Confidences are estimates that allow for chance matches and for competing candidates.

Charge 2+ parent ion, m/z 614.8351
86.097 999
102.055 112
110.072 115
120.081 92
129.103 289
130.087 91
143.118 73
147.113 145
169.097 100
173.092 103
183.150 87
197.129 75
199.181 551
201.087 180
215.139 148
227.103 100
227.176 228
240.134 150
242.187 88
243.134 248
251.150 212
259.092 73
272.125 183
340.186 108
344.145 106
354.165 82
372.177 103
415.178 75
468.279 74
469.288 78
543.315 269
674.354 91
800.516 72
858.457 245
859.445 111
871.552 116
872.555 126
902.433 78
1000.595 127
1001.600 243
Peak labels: 86.097 [imm. L/I] | 102.055 [a1] | 129.103 [y1-H2O] | 130.087 [y1-NH3] | 147.113 [y1] | 173.092 [a2] | 201.087 [b2] | 272.125 [b3] | 543.315 [y5] | 674.354 [y6]
Call: EAAVALMPAVEK (confidence 90%)
Formula: C54H93N13O17S; Intensity explained: 38%; Backbone bonds with an ion: 5 of 11; Measured neutral mass: 1227.656 Da

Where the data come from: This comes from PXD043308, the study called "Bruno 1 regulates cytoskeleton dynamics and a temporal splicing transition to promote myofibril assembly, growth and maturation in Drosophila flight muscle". Source organism: Drosophila melanogaster. The sample: material: flight muscle. Digestion: trypsin. Fragment spectra were generated by HCD and measured on Q Exactive HF.